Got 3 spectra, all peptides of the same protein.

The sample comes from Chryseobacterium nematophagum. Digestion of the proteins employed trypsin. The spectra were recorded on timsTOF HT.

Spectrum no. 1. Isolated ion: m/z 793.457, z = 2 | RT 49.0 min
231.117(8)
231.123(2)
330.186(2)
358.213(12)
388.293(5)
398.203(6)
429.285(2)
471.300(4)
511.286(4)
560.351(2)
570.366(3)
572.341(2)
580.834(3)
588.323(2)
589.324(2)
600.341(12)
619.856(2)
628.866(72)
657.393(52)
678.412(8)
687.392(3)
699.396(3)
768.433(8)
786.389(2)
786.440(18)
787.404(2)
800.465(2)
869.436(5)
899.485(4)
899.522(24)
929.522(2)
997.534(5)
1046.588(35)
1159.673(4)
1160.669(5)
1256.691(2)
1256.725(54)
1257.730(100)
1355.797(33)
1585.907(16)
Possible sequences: {"VMVPLFIEPGDKIK": "99%"}
Identified fragments: 231.117 (b2), 330.186 (b3), 358.213 (internal PLF), 388.293 (y3), 398.203 (internal PGDK), 471.300 (internal PLFI), 511.286 (internal PGDKI), 560.351 (y5), 600.341 (internal PLFIE), 619.856 (y11-H2O^2), 628.866 (y11^2), 657.393 (y6), 678.412 (y12^2), 687.392 (b6), 768.433 (y7-H2O), 786.440 (y7), 800.465 (b7), 899.522 (y8), 929.522 (b8), 1046.588 (y9), 1159.673 (y10), 1160.669 (y10 13C), 1256.725 (y11), 1355.797 (y12), 1585.907 (p)

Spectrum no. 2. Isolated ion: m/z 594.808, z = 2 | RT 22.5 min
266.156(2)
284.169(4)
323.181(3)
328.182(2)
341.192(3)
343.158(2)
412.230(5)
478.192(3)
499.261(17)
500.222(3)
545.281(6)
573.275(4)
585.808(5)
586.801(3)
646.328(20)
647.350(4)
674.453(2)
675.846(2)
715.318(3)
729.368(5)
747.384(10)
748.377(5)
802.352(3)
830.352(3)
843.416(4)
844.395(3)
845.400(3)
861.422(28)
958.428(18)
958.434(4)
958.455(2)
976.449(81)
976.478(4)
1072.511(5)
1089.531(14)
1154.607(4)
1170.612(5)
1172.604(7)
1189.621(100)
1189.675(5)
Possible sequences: {"VIDNTFSAGHK": "99%"}
Identified fragments: 284.169 (y2), 323.181 (y3-H2O), 328.182 (b3), 341.192 (y3), 343.158 (internal IDN), 412.230 (y4), 478.192 (internal DNTF), 499.261 (y5), 646.328 (y6), 729.368 (y7-H2O), 747.384 (y7), 843.416 (y8-H2O), 844.395 (y8-NH3), 861.422 (y8), 958.434 (y9-H2O), 976.449 (y9), 1072.511 (y10-NH3), 1089.531 (y10)

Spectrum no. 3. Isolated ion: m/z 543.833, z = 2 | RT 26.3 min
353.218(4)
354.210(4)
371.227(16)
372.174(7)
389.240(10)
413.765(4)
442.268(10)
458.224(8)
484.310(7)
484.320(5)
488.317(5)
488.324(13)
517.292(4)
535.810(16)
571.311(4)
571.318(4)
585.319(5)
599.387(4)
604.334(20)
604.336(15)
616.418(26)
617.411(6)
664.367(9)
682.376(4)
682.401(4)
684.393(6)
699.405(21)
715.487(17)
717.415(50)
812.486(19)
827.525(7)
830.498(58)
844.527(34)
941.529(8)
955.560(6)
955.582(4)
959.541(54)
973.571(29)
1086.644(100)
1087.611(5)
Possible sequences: {"IEEVKVITR": "99%"}
Identified fragments: 372.174 (b3), 413.765 (y7-H2O^2), 488.317 (y4), 599.387 (y5-NH3), 616.418 (y5), 715.487 (y6), 844.527 (y7), 955.560 (y8-H2O), 973.571 (y8)
Looks chimeric with: KEIISQLEK/2 at m/z 544.33, with 371.227 (b3), 389.240 (y3), 604.334 (y5), 699.405 (b6), 717.415 (y6), 812.486 (b7), 830.498 (y7), 941.529 (b8), 959.541 (y8)

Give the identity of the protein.
Elongation factor P (efp, A0A3M7TFM6).

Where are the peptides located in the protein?
VIDNTFSAGHK (49-59), IEEVKVITR (60-68), VMVPLFIEPGDKIK (161-174).

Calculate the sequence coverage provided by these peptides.
They cover 34 of 188 residues (18%).